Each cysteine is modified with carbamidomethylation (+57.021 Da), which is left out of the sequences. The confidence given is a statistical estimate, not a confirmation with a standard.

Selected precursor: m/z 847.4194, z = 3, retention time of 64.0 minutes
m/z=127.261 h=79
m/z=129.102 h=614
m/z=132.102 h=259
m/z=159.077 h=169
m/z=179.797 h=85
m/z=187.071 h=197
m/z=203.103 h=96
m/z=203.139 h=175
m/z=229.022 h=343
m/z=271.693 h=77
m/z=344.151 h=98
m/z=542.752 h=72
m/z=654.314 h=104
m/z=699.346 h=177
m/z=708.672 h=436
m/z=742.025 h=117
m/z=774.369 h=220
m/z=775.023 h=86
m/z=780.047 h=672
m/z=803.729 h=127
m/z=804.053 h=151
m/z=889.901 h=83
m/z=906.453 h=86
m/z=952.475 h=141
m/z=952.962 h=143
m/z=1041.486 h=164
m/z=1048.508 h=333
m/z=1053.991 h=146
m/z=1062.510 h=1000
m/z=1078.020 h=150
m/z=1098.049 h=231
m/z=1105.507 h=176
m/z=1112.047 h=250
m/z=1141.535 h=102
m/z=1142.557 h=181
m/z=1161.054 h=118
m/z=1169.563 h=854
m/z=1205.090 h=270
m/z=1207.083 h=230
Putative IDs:
1. KQESTEYRRQVQSLTCEVDAL | 90%
Modified residues: only the fixed ones; Elemental formula: C105H174N32O39S; Error: +1.1 ppm; Bond coverage: 6 of 20; Species: Homo sapiens
Peaks accounted for:
m/z=127.261 h=79 annotation=n/a
m/z=129.102 h=614 annotation=n/a
m/z=132.102 h=259 annotation=y1
m/z=159.077 h=169 annotation=n/a
m/z=179.797 h=85 annotation=n/a
m/z=187.071 h=197 annotation=n/a
m/z=203.103 h=96 annotation=n/a
m/z=203.139 h=175 annotation=y2
m/z=229.022 h=343 annotation=n/a
m/z=271.693 h=77 annotation=n/a
m/z=344.151 h=98 annotation=n/a
m/z=542.752 h=72 annotation=n/a
m/z=654.314 h=104 annotation=n/a
m/z=699.346 h=177 annotation=n/a
m/z=708.672 h=436 annotation=n/a
m/z=742.025 h=117 annotation=n/a
m/z=774.369 h=220 annotation=n/a
m/z=775.023 h=86 annotation=n/a
m/z=780.047 h=672 annotation=n/a
m/z=803.729 h=127 annotation=n/a
m/z=804.053 h=151 annotation=n/a
m/z=889.901 h=83 annotation=n/a
m/z=906.453 h=86 annotation=n/a
m/z=952.475 h=141 annotation=n/a
m/z=952.962 h=143 annotation=n/a
m/z=1041.486 h=164 annotation=n/a
m/z=1048.508 h=333 annotation=n/a
m/z=1053.991 h=146 annotation=b17-NH3²⁺
m/z=1062.510 h=1000 annotation=b17²⁺
m/z=1078.020 h=150 annotation=y18²⁺
m/z=1098.049 h=231 annotation=n/a
m/z=1105.507 h=176 annotation=n/a
m/z=1112.047 h=250 annotation=b18²⁺
m/z=1141.535 h=102 annotation=n/a
m/z=1142.557 h=181 annotation=y19²⁺
m/z=1161.054 h=118 annotation=b19-NH3²⁺
m/z=1169.563 h=854 annotation=b19²⁺
m/z=1205.090 h=270 annotation=b20²⁺
m/z=1207.083 h=230 annotation=n/a

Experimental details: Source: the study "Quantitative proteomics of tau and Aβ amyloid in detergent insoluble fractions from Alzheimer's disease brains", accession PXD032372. The material is from Homo sapiens. Sarkosyl-insoluble pellets from frontal cortex of Alzheimer's disease brains were analysed by quantitative proteomics to measure amyloid-beta and tau peptides and their modifications. All runs are from AD brains; there is no control group. Sample conditions: material: frontal cortex; clinical group: Alzheimer's disease. Proteolysis: Lys-N. Which instrument and fragmentation? Orbitrap Eclipse and HCD.